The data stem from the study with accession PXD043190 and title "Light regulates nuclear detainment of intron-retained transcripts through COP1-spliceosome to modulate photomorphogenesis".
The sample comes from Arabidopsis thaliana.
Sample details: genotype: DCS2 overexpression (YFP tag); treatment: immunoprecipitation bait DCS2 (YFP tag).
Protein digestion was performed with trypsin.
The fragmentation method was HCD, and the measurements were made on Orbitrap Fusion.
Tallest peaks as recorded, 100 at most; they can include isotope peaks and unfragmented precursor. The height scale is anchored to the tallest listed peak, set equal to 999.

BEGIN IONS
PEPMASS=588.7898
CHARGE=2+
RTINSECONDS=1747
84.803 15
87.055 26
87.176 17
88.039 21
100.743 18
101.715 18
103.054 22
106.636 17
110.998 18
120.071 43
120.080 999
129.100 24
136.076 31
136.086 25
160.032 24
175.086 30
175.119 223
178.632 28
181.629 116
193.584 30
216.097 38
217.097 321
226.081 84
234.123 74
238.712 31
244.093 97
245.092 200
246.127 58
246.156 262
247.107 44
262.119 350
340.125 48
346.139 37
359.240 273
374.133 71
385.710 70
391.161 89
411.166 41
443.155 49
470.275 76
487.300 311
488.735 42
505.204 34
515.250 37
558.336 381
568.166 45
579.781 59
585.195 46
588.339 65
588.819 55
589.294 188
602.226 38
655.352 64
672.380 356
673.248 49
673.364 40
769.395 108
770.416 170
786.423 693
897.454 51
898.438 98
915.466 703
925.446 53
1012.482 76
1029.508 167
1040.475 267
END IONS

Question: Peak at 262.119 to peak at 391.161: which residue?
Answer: The gap equals 129.042 and corresponds to glutamate (E), which has a residue mass of 129.043.

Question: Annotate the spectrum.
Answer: [(175.119, "y1"), (246.156, "y2"), (359.240, "y3"), (487.300, "y4"), (558.336, "y5"), (672.380, "y6"), (786.423, "y7"), (915.466, "y8"), (1029.508, "y9"), (262.119, "b2"), (391.161, "b3"), (505.204, "b4"), (470.275, "y4-NH3"), (655.352, "y6-NH3"), (769.395, "y7-NH3"), (897.454, "y8-H2O"), (898.438, "y8-NH3"), (1012.482, "y9-NH3"), (245.092, "b2-NH3"), (374.133, "b3-NH3"), (602.226, "b5-NH3"), (234.123, "a2"), (579.781, "prec-H2O++"), (216.097, "NE-CO internal"), (226.081, "NE-H2O internal"), (244.093, "NE internal"), (87.055, "N immonium"), (120.080, "F immonium")]

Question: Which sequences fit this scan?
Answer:
#1 FNENNAQLAR | near certain, 99%